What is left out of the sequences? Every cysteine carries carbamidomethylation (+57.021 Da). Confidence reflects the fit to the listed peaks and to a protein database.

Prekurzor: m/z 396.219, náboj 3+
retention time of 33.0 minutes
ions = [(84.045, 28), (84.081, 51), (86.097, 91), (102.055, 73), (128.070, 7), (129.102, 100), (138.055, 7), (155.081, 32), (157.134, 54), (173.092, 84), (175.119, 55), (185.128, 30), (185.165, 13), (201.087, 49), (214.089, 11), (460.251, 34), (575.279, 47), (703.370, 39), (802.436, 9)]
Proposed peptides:
1. AEALVKDAVDR - very high
Elemental formula: C50H87N15O18 | Intensity explained: 79% | Cleavages seen: 6 of 10 | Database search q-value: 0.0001 | Neutral mass: 1185.635 Da | Order not fixed by the main ion series: A1-E2, A3-L4, A8-D10
Ions assigned: 84.045 -> immonium E-18 | 84.081 -> immonium K-17 | 86.097 -> immonium L/I | 102.055 -> immonium E | 157.134 -> internal AL-28 | 173.092 -> a2 | 175.119 -> y1 | 185.128 -> internal AL | 201.087 -> b2 | 460.251 -> y4 | 575.279 -> y5 | 703.370 -> y6 | 802.436 -> y7

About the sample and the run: Material from Microbacterium sp. LEw-1055 was analysed. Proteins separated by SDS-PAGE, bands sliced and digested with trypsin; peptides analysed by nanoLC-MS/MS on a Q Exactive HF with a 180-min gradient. The digest was prepared with trypsin. The data come from Q Exactive HF.